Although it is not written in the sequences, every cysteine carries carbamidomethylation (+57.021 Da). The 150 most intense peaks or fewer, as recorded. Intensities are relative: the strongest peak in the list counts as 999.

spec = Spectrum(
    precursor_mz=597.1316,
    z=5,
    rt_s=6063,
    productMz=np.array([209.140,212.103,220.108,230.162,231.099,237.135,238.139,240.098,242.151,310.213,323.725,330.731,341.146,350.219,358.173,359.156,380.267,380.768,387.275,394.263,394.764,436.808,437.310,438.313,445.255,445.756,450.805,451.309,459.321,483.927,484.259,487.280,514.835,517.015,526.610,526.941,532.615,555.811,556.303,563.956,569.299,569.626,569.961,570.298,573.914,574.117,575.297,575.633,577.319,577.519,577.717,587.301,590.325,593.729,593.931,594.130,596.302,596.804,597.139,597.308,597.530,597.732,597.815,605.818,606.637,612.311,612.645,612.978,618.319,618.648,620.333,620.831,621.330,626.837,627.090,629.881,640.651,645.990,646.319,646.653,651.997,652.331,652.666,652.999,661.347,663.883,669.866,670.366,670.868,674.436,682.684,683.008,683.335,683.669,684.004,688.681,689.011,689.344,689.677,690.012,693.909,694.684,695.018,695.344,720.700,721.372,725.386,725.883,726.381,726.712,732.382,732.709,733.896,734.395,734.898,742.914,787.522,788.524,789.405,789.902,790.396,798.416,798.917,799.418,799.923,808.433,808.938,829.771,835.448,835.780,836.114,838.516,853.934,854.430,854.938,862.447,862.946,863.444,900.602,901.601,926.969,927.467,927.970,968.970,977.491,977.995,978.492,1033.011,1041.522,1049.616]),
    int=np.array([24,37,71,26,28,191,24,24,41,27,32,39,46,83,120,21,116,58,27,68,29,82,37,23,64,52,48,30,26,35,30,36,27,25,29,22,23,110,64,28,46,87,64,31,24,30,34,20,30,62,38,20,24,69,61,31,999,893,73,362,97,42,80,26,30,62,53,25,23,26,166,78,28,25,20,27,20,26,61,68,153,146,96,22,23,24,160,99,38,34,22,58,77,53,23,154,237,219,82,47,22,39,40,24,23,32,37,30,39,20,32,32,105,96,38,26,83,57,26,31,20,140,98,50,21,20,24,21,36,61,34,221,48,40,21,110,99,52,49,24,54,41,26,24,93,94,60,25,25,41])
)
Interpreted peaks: y3²⁺ +RRK (230.162); y8²⁺ (487.280); y9²⁺ +H (555.811); y10²⁺ +E (620.333); y11²⁺ +V (669.866); y12²⁺ +Q (733.896); y13²⁺ +E (798.416); y13³⁺ (532.615); y14²⁺ +Q (862.447); y14³⁺ (575.297); y15²⁺ +E (926.969); y15³⁺ (618.319); y16²⁺ +T (977.491); y16³⁺ (651.997); y17²⁺ +Q (1041.522); y17³⁺ (694.684); y18³⁺ +L (732.382); y21³⁺ +PVL (835.448); y24⁵⁺ +HLK (577.319); b2 +VH (237.135); b3 +L (350.219); b6 +KPV (674.436); b7 +L (787.522); b7²⁺ (394.263); b8 +L (900.602); b8²⁺ (450.805); b9²⁺ +Q (514.835); b11²⁺ +TE (629.881); b12²⁺ +Q (693.909); y11-NH3²⁺ (661.347); y12-NH3²⁺ (725.386); y13-H2O²⁺ (789.405); y13-NH3²⁺ (789.902); y14-NH3²⁺ (853.934); y16-NH3²⁺ (968.970); y17-NH3²⁺ (1033.011); a2 (209.140); precursor-NH3⁵⁺ (593.729); int TE (231.099); int LQ (242.151); int PVL (310.213); int QTE-H2O (341.146); int QTE (359.156); b2 iso1 (238.139); b7²⁺ iso1 (394.764); b8²⁺ iso1 (451.309); y14³⁺ iso1 (575.633); y24⁵⁺ iso1 (577.519); y24⁵⁺ iso2 (577.717); precursor-NH3⁵⁺ iso1 (593.931); precursor-NH3⁵⁺ iso2 (594.130); y15³⁺ iso1 (618.648); y10²⁺ iso1 (620.831); y10²⁺ iso2 (621.330); y16³⁺ iso1 (652.331); y16³⁺ iso2 (652.666); y16³⁺ iso3 (652.999); y11²⁺ iso1 (670.366); y11²⁺ iso2 (670.868); y17³⁺ iso1 (695.018); y12-NH3²⁺ iso1 (725.883); y12-NH3²⁺ iso2 (726.381); y18³⁺ iso1 (732.709); y12²⁺ iso1 (734.395); y12²⁺ iso2 (734.898); b7 iso1 (788.524); y13²⁺ iso1 (798.917); y13²⁺ iso2 (799.418); y13²⁺ iso3 (799.923); y21³⁺ iso1 (835.780); y21³⁺ iso2 (836.114); y14-NH3²⁺ iso1 (854.430); y14-NH3²⁺ iso2 (854.938); y14²⁺ iso1 (862.946); y14²⁺ iso2 (863.444); b8 iso1 (901.601); y15²⁺ iso1 (927.467); y15²⁺ iso2 (927.970); y16²⁺ iso1 (977.995); y16²⁺ iso2 (978.492)
Candidates, best first:
- VHLKPVLLQTEQEQVEHNLASERRK (almost certain, 99%)
Modified residues: none
Formula: C129H217N41O40
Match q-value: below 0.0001
Protein: Acetyl-coenzyme A thioesterase (Acot12, Q9DBK0)
Location: 122-146
Species: Mus musculus
Measured neutral mass: 2980.622 Da
Order not fixed by the main ion series: P5-V6, N18-E22, R23-K25

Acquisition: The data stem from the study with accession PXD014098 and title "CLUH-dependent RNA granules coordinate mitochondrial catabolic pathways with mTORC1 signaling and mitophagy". Sample from Mus musculus. Conditions of this sample: material: primary hepatocytes; genotype: liver-specific Cluh knockout. The digestion used trypsin. The peptide ions were fragmented by HCD; the mass spectrometer was Q Exactive.